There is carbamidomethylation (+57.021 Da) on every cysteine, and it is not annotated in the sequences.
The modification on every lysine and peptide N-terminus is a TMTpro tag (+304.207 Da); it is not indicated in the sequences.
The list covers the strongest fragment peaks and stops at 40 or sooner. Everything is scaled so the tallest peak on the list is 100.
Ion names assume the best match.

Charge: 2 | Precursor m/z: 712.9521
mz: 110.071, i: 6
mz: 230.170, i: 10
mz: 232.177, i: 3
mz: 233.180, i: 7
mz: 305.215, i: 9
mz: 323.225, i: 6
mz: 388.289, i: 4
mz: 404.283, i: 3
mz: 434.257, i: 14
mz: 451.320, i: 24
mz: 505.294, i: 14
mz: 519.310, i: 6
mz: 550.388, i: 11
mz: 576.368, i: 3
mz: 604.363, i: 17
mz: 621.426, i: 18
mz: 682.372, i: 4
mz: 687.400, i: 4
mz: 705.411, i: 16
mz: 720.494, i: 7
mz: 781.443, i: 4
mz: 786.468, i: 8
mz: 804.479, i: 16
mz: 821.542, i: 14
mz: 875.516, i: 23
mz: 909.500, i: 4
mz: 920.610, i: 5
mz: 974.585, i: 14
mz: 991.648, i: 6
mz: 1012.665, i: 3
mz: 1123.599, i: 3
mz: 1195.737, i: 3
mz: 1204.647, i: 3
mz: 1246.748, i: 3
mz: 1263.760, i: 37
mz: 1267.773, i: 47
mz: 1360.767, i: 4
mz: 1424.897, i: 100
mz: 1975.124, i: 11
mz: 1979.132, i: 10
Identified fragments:
y1 451.320
y2 550.388
y3 621.426
y4 720.494
y5 821.542
y6 920.610
y7 991.648
b1 434.257
b2 505.294
b3 604.363
b4 705.411
b5 804.479
b6 875.516
b7 974.585
b4-H2O 687.400
b5-H2O 786.468
a3 576.368
p 1424.897
intact tag 305.215
Assignment: EAVTVAVK
How sure: 99%
Mods: only the fixed ones; Chemical formula: C52[13C]14H115N11[15N]4O18; Calculated monoisotopic mass: 1423.8896 Da; Intensity explained: 64%; Backbone bonds with an ion: 7 of 7; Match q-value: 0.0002; Precursor neutral mass: 1423.890 Da; Order not shown by the fragments: none

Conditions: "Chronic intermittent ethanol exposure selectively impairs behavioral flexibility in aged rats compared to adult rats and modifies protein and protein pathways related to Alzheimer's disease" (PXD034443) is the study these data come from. Sample source (organism): Rattus norvegicus. Recorded for this sample: material: hippocampus; time: aged (70 weeks old at start); tmt mix: ethanol gavage and water gavage rats; fraction: 4. The peptides result from digestion with trypsin. Mass spectrometer used: Q Exactive HF.